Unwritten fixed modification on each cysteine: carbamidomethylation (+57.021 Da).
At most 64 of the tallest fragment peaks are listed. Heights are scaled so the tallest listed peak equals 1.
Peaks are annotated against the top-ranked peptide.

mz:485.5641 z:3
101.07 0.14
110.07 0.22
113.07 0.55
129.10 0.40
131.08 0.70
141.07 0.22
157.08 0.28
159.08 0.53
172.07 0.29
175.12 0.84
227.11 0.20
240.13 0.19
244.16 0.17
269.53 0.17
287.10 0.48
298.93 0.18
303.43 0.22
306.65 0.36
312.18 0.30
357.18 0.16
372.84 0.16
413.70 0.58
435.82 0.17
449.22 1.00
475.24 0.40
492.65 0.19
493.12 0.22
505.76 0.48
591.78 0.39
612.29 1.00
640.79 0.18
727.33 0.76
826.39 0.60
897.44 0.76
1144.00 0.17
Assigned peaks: 110.07 is H immonium; 131.08 is a2; 141.07 is b2-H2O; 159.08 is b2; 172.07 is int(NG); 175.12 is y1; 287.10 is int(NGD); 306.65 is y4²⁺; 312.18 is y2; 357.18 is int(GDIA); 413.70 is y6²⁺; 449.22 is y7²⁺; 475.24 is y3; 505.76 is y8²⁺; 591.78 is y10²⁺; 612.29 is y4; 727.33 is y5; 826.39 is y6; 897.44 is y7
Candidate: GTNGDIAVDHYHR [99%]
Modifications: none | Elemental formula: C61H91N21O21 | Calculated monoisotopic mass: 1453.6698 Da | Error: +0.4 ppm | Share of listed intensity explained: 74% | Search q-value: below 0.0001 | Order not fixed by the main ion series: G1-T2, G4-D5

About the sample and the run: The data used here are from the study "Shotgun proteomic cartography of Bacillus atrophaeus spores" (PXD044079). The sample comes from Bacillus atrophaeus ATCC 9372. Conditions of this sample: strain: ATCC 9372; material: spores; extract: SDS-PAGE single band, trypsin digest. enzyme=trypsin. Source instrument: Q Exactive HF.